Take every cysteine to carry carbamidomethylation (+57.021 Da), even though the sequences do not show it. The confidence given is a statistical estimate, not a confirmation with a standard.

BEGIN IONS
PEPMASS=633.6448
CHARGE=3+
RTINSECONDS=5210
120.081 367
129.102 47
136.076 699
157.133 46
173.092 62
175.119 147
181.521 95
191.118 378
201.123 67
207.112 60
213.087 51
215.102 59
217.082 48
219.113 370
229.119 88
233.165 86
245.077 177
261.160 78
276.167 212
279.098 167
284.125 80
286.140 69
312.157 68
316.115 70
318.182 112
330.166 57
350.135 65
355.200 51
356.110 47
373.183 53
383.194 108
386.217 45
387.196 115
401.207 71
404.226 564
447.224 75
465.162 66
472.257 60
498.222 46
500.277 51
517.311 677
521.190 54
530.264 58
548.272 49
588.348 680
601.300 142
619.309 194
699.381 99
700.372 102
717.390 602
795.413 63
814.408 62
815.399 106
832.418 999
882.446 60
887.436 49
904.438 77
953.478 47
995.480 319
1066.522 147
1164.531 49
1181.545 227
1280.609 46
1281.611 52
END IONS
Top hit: AFVETAVDAYDEAIQTR 0.99
Elemental formula: C83H127N21O30; Theoretical neutral mass: 1897.9058 Da; Intensity explained: 87%; Bonds covered: 15 of 16; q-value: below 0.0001; Protein's organism: Toxoplasma gondii
Labelled peaks: imm. F 120.081 | imm. Y 136.076 | TA internal 173.092 | y1+ 175.119 | a2+ 191.118 | VE-CO internal 201.123 | VD internal 215.102 | DE-CO internal 217.082 | b2+ 219.113 | VE internal 229.119 | DE internal 245.077 | y2+ 276.167 | YD internal 279.098 | AVD internal 286.140 | VET-H2O internal 312.157 | DEA internal 316.115 | b3+ 318.182 | VET internal 330.166 | DAY internal 350.135 | y3-H2O+ 386.217 | y3-NH3+ 387.196 | y3+ 404.226 | b4+ 447.224 | DAYD internal 465.162 | y4+ 517.311 | b5-H2O+ 530.264 | b5+ 548.272 | y5+ 588.348 | b6-H2O+ 601.300 | b6+ 619.309 | y6-H2O+ 699.381 | b7-H2O+ 700.372 | y6+ 717.390 | y7-H2O+ 814.408 | b8-H2O+ 815.399 | y7+ 832.418 | b9+ 904.438 | y8+ 995.480 | y9+ 1066.522 | b11-H2O+ 1164.531 | y10+ 1181.545 | y11+ 1280.609 | y11+ 13C 1281.611

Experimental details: Material from Toxoplasma gondii ME49 was analysed. Sample details: strain: ME49; extract: in-gel tryptic digest. Digestion of the proteins employed trypsin. Acquired on Orbitrap Eclipse.